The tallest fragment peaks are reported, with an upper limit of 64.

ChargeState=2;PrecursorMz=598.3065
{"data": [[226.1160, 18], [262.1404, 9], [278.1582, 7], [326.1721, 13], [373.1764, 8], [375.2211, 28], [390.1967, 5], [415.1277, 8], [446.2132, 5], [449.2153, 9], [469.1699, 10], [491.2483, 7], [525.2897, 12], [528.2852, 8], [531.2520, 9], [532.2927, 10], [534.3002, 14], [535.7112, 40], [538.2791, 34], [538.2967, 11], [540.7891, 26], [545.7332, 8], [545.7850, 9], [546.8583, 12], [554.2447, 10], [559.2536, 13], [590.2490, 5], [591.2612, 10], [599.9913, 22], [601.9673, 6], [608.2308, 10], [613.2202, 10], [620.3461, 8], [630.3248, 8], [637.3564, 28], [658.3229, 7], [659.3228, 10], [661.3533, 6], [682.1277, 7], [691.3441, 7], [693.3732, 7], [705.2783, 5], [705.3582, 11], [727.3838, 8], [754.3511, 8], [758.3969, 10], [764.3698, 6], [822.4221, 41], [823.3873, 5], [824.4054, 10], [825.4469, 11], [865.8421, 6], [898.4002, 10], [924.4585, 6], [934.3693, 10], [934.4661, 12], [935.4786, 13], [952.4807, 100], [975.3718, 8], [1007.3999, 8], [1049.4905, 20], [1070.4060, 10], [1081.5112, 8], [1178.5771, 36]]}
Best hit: DKEWVYIDK [99%]
Theoretical neutral mass: 1194.5921 Da; Precursor mass error: +5.3 ppm; Explained intensity: 38%; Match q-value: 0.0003; Precursor neutral mass: 1194.598 Da; Stretches of unproven order: none
Annotation: 262.1404 -> y2+; 375.2211 -> y3+; 538.2791 -> y4+; 637.3564 -> y5+; 952.4807 -> y7+; 540.7891 -> y8++; 373.1764 -> b3+; 559.2536 -> b4+; 658.3229 -> b5+; 934.4661 -> b7+; 1049.4905 -> b8+; 226.1160 -> b2-H2O+; 630.3248 -> a5+; 449.2153 -> int(WVY); 491.2483 -> int(VYID)

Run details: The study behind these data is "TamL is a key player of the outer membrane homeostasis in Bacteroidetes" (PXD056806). This one is from Flavobacterium johnsoniae. Conditions of this sample: medium: CYE medium. The peptides come from proteins digested with trypsin. Mass spectrometer: timsTOF Pro.